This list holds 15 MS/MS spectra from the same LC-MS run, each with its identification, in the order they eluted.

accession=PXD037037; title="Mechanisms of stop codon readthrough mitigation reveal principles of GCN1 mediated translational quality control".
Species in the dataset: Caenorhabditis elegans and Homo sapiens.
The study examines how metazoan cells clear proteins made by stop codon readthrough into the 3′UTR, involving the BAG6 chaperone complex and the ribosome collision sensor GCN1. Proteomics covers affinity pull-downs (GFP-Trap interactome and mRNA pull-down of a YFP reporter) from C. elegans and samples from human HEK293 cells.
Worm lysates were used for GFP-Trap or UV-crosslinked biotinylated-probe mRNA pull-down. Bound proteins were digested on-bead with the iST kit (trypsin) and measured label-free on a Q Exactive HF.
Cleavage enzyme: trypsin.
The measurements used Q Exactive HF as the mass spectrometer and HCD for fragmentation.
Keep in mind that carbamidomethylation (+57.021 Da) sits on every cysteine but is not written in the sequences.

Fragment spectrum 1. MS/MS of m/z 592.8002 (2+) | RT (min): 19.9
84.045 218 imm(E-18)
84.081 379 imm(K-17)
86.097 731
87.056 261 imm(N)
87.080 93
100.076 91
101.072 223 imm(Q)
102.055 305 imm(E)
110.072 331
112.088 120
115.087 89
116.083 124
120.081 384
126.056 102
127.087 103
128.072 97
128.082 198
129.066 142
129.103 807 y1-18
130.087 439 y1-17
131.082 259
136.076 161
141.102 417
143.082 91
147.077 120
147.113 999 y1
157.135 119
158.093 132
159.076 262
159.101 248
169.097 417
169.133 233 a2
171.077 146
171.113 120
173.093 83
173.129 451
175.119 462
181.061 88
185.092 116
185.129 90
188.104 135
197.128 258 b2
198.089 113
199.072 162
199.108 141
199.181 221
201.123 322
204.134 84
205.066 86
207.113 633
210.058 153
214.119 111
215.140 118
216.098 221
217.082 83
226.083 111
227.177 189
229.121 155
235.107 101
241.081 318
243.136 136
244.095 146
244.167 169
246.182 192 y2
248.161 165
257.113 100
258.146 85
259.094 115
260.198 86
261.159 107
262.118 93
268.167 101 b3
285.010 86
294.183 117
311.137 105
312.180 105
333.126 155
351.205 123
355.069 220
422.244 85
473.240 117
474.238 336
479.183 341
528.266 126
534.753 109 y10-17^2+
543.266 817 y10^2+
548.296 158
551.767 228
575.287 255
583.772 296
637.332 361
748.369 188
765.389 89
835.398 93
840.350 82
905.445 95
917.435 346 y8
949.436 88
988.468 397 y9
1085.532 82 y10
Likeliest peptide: VPAGNENQEVK (confidence 99%)

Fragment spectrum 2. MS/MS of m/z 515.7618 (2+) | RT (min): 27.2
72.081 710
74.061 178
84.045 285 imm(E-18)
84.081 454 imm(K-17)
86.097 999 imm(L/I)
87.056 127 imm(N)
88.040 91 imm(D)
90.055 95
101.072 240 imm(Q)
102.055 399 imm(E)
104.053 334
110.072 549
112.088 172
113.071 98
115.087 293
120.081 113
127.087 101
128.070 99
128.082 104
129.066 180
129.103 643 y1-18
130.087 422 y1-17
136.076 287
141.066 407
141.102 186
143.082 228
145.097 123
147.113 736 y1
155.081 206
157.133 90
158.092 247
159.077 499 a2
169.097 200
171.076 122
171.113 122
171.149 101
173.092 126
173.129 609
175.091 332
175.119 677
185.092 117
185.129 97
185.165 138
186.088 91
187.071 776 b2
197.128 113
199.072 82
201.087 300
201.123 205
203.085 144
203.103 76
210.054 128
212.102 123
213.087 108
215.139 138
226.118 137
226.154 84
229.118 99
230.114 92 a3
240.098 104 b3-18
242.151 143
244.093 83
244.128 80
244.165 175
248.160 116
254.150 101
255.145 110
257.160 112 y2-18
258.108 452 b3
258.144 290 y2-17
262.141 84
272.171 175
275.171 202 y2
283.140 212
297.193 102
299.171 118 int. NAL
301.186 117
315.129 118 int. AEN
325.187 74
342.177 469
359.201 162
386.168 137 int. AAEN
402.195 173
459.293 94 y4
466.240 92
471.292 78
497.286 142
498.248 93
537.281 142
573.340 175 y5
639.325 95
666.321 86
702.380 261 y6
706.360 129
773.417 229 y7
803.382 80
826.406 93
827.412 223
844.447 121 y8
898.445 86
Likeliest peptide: ADAAENALQK (confidence 99%)

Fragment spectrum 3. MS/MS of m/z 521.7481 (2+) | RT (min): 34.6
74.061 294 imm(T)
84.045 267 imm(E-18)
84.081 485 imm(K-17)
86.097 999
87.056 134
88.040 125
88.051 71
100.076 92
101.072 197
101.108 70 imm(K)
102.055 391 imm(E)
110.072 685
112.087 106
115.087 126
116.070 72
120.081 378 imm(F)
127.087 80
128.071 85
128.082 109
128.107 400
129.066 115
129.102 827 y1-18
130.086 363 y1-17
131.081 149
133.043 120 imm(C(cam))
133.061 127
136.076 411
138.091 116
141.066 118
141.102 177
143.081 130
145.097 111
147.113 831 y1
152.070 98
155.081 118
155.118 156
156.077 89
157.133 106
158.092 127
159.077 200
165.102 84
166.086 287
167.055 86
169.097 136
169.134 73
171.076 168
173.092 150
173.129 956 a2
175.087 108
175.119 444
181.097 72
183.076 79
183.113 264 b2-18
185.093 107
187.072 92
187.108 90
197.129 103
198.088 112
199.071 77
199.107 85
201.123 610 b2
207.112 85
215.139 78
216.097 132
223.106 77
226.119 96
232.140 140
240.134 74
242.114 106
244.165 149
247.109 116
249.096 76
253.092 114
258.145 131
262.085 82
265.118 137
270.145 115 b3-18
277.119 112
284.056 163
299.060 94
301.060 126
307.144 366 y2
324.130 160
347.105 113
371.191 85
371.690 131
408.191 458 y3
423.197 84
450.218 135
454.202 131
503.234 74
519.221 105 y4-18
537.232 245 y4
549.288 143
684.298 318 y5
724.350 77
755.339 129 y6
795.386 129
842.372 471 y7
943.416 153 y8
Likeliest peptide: VTSAFETCK (confidence 99%)

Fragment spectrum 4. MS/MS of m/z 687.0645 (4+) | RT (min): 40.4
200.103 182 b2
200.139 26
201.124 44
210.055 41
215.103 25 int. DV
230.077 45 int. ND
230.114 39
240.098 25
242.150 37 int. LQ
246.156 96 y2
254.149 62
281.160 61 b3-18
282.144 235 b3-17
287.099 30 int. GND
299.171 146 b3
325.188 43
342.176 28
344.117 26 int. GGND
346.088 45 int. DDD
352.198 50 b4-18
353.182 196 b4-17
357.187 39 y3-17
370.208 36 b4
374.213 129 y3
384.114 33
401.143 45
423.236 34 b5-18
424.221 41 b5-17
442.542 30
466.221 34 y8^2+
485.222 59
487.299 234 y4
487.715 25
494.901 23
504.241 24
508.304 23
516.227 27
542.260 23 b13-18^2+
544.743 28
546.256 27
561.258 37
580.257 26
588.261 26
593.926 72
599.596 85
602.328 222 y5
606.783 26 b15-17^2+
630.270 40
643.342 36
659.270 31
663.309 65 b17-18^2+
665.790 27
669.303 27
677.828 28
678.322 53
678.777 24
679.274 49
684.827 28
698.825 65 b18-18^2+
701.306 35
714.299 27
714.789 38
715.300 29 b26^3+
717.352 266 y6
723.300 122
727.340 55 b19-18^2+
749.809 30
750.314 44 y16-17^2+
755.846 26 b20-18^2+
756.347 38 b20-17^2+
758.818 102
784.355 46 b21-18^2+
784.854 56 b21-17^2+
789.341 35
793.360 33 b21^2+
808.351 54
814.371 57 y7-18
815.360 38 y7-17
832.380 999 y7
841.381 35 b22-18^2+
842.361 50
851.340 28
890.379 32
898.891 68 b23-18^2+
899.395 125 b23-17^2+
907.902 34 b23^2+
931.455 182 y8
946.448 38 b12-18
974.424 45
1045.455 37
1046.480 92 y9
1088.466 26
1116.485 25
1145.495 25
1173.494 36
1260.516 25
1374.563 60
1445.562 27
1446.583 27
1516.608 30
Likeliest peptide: QAVAAGGSGGAHHGAGGAGGGNDVDDDLQAR (confidence 90%)

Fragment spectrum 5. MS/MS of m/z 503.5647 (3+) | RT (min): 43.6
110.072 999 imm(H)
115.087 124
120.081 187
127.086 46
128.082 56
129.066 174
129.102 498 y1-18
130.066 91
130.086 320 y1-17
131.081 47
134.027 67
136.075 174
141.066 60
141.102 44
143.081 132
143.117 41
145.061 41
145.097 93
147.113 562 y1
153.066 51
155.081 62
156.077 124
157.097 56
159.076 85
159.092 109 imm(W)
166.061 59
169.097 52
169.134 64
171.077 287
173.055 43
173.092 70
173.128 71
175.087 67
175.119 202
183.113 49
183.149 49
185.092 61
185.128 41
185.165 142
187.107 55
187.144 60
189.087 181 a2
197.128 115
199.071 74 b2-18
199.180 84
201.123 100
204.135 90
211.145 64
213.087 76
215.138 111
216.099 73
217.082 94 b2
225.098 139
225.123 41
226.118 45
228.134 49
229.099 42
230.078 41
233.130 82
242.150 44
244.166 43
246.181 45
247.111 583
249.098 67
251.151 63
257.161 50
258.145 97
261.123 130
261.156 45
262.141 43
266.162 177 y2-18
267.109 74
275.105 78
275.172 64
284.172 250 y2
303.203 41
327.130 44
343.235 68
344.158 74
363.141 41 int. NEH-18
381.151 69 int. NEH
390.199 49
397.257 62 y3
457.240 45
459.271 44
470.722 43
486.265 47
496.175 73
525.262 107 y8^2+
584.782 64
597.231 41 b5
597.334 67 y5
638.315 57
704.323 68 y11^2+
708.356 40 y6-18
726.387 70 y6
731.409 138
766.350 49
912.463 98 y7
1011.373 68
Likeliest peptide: TDNEHWEAEIHK (confidence 99%)

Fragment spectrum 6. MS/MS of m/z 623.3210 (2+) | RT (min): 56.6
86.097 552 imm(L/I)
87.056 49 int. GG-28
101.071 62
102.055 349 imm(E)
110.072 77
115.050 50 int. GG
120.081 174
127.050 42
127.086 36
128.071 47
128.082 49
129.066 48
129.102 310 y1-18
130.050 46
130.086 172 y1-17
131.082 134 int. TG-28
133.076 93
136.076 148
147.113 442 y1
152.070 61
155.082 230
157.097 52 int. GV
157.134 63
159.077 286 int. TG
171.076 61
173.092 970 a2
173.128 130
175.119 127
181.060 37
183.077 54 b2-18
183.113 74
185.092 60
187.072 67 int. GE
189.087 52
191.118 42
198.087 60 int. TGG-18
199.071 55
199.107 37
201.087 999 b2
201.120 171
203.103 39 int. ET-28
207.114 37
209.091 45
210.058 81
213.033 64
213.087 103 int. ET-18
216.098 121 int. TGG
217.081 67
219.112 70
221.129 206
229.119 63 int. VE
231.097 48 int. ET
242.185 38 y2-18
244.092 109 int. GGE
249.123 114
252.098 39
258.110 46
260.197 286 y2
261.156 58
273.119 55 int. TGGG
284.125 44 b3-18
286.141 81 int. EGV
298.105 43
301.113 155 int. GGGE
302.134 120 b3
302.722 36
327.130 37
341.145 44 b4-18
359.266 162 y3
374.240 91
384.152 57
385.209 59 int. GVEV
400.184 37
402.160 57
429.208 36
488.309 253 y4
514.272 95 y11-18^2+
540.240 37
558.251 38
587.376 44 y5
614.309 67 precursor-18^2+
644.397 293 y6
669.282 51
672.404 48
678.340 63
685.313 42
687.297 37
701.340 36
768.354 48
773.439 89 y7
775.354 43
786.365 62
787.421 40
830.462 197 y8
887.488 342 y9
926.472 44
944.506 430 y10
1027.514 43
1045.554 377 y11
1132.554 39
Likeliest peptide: AETGGGEGVEVLK (confidence 99%)

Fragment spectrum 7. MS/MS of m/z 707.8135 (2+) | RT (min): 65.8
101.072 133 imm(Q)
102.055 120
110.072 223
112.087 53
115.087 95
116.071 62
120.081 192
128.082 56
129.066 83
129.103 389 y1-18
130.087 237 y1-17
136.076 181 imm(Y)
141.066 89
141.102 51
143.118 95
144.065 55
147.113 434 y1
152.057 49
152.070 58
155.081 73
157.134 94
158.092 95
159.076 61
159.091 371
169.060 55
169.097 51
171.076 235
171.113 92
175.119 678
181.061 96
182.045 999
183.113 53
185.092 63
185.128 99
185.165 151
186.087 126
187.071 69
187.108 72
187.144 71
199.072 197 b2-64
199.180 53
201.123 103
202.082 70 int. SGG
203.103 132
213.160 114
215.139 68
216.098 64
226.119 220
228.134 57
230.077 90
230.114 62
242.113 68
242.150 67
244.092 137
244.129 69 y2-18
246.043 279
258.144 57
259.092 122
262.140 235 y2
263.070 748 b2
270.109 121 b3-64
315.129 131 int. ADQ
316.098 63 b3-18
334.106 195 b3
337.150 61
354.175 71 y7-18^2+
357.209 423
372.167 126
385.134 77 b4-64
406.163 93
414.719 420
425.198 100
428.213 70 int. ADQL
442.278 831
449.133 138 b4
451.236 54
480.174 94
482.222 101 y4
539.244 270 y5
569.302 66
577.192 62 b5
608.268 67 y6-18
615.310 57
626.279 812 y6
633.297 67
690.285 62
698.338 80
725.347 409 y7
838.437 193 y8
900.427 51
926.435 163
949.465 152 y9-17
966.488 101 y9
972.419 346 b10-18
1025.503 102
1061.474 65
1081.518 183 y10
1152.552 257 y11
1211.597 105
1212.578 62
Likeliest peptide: DM(ox)ADQLVSGGYDK (confidence 99%)

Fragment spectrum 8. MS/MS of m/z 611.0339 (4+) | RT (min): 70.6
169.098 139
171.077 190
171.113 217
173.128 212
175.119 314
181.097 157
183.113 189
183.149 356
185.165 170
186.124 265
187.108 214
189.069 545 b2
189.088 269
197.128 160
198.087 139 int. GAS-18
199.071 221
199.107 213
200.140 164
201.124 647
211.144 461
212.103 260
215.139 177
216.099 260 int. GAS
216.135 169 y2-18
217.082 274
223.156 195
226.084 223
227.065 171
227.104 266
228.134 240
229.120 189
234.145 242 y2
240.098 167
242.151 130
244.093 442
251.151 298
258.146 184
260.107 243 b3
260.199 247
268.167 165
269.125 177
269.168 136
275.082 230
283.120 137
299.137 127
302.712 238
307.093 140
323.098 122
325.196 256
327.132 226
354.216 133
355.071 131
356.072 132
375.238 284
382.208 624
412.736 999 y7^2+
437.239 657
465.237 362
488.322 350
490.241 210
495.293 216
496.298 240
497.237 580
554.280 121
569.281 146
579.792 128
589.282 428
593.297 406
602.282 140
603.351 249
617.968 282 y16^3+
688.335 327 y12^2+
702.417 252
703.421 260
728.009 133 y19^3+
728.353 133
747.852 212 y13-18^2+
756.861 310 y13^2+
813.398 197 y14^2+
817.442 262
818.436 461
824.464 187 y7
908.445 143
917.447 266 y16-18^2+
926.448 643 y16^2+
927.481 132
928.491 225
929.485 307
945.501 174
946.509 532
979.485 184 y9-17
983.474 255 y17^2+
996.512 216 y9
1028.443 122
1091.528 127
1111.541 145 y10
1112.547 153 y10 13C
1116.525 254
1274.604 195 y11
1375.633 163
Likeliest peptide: MGASENPELHTYDGDYRGTISK (confidence 99%)

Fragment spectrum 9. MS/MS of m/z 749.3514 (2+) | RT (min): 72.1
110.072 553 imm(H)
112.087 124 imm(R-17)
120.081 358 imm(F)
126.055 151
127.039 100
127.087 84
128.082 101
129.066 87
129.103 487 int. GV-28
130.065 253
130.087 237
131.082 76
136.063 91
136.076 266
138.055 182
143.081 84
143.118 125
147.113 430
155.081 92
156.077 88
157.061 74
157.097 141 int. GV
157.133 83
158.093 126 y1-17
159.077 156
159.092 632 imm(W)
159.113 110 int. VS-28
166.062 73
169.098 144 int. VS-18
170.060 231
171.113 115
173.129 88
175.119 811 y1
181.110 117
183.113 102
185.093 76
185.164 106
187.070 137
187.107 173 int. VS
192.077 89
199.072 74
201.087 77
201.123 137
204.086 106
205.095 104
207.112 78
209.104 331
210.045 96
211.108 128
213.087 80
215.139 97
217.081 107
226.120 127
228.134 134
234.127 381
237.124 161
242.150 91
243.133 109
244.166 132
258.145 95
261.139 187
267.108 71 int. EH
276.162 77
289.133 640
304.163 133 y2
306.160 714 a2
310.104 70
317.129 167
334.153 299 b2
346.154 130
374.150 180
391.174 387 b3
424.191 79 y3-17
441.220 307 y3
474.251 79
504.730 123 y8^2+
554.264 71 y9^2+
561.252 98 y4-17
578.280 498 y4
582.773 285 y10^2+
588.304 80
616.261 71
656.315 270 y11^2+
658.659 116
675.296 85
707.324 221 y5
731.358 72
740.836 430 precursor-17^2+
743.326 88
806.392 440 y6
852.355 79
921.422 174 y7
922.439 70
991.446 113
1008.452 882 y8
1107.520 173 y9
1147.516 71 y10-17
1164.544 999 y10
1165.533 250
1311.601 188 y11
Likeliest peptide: WFGVSDVEHHER (confidence 99%)

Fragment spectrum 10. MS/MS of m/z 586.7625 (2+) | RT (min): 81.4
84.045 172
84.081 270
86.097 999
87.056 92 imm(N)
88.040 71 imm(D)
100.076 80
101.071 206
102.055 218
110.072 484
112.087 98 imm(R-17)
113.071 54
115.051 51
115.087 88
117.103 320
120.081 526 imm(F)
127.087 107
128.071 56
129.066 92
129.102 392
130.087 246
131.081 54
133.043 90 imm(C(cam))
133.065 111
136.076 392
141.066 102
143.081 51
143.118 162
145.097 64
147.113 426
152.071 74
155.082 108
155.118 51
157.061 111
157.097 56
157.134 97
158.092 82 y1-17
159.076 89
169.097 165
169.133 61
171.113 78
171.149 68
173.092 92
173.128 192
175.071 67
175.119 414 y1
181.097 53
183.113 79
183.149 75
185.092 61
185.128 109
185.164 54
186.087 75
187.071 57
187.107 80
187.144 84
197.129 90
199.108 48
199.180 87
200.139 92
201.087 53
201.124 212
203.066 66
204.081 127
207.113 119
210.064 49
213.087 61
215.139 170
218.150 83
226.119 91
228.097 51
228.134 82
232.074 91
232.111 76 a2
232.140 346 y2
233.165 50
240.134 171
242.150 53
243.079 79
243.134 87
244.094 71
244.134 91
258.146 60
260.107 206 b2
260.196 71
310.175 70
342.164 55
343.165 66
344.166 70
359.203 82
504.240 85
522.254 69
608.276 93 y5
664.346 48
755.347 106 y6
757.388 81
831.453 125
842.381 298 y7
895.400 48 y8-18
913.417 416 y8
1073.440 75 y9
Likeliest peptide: VCASFNFDGR (confidence 99%)

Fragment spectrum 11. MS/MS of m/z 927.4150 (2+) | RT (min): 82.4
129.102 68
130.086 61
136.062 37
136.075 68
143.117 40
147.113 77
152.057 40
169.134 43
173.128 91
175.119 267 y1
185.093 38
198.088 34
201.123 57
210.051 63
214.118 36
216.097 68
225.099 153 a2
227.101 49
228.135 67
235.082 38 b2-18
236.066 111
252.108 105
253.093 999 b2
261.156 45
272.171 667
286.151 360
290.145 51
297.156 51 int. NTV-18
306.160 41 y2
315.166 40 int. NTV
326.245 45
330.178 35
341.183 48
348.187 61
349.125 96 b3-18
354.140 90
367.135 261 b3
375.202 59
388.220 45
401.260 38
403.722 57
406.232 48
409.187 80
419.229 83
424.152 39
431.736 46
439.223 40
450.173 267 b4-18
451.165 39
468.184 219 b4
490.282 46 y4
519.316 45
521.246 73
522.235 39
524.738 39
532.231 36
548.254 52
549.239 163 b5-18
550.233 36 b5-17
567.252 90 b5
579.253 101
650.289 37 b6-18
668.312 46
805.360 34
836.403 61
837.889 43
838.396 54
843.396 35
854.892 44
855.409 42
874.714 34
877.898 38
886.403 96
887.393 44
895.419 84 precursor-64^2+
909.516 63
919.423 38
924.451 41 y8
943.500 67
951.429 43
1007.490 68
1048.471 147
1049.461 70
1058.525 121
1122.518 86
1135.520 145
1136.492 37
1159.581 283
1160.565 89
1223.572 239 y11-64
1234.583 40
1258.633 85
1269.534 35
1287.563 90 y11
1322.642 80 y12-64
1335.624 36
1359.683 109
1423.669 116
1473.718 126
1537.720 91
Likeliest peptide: DHNTVTDM(ox)SSM(ox)IALMR (confidence 99%)

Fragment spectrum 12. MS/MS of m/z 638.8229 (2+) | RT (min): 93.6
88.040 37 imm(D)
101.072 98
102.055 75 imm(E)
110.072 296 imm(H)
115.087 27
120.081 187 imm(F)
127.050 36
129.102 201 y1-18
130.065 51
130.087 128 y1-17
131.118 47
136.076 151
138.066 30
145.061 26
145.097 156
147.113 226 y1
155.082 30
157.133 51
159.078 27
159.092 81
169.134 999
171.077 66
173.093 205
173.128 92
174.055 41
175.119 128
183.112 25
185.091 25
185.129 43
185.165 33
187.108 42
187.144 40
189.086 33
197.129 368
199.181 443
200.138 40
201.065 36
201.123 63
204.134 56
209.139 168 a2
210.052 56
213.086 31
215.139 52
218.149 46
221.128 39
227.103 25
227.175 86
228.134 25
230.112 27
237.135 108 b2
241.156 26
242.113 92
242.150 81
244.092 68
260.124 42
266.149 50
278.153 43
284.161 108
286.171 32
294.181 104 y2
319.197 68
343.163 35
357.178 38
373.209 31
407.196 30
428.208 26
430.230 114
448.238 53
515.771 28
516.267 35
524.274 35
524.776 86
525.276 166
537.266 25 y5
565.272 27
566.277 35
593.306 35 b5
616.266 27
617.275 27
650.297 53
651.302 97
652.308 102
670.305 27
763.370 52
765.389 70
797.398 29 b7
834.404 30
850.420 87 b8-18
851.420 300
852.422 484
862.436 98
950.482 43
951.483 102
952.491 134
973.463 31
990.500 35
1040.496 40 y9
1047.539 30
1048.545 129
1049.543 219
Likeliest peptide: HVENLFGADFK (confidence 99%)

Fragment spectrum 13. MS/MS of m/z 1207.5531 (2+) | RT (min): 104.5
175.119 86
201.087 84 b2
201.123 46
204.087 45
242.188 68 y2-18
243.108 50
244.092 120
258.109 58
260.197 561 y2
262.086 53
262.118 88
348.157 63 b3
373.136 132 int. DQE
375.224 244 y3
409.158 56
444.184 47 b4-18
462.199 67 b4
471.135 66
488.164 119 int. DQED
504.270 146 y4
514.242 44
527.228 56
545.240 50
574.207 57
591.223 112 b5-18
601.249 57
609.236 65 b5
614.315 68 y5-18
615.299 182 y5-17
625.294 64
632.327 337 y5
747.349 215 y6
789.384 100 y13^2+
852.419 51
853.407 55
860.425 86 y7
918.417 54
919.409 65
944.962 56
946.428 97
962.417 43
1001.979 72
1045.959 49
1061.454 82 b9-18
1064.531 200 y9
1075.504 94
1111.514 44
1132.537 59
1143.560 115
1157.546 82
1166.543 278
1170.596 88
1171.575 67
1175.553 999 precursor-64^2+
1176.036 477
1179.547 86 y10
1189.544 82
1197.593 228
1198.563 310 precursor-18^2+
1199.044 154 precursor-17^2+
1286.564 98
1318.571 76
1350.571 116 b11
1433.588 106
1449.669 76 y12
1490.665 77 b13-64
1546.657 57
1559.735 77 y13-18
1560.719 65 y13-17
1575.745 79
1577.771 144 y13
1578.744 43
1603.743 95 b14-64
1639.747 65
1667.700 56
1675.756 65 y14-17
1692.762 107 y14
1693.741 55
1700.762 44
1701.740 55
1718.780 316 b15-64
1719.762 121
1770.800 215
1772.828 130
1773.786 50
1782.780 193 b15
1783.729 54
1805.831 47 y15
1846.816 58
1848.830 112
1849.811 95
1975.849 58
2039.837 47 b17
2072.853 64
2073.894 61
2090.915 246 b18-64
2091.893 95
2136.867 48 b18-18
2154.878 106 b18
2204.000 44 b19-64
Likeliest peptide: EAFNM(ox)IDQNRDGFIDQEDLK (confidence 99%)

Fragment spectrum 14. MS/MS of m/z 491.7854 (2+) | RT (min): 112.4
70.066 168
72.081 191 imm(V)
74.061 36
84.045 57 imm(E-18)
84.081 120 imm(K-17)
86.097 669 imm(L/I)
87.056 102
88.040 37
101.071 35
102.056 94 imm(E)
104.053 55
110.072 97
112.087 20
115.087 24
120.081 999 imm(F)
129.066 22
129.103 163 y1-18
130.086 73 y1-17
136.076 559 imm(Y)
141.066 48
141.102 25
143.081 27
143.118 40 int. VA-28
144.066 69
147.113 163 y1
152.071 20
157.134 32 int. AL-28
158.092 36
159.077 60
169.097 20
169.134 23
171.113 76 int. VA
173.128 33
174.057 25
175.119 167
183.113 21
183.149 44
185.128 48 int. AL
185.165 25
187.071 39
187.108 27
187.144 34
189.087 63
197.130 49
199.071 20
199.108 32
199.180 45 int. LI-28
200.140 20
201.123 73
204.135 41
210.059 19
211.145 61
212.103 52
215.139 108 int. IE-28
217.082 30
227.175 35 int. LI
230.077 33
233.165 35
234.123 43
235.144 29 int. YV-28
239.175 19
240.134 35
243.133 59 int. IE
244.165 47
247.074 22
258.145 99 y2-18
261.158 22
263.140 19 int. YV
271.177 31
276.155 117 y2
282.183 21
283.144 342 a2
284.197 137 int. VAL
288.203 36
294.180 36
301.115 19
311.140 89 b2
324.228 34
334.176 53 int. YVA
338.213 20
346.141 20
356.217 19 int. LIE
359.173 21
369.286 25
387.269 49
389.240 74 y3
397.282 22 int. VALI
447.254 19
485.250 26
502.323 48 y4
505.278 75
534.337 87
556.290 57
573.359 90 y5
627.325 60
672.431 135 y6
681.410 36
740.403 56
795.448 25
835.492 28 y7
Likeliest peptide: FYVALIEK (confidence 99%)
Likely co-fragmented peptide: ADNFFVLR (2+), giving y1 175.12, b2 187.07, y2 288.20, b3 301.12, y3 387.27, y4 534.34, y5 681.41, y6 795.45

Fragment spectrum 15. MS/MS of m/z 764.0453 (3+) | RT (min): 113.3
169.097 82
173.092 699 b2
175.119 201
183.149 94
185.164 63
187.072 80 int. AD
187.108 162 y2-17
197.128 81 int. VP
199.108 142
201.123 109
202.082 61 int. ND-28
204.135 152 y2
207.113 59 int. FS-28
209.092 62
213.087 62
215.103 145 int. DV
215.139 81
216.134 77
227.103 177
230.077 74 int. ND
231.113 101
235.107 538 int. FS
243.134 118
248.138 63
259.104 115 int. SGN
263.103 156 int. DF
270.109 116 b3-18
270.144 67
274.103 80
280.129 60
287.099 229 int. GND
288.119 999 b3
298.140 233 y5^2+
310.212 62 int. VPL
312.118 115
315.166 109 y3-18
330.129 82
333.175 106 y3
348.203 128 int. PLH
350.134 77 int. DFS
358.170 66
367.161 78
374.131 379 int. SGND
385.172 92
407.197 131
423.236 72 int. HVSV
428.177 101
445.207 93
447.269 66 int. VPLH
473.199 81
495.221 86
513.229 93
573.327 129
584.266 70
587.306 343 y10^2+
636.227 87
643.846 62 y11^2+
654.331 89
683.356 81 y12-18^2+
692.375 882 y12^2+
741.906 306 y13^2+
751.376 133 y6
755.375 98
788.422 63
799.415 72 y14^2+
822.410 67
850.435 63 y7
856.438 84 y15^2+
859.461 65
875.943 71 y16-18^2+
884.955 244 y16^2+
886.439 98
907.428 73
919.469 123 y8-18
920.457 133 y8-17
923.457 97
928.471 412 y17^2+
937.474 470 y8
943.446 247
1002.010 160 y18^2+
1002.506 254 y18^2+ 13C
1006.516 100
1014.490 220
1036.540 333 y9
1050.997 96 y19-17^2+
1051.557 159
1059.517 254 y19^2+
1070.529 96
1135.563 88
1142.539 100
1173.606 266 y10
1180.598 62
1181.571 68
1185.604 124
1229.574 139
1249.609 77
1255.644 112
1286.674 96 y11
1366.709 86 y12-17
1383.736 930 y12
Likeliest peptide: TADFSGNDVPLHVSVRFDEGK (confidence 99%)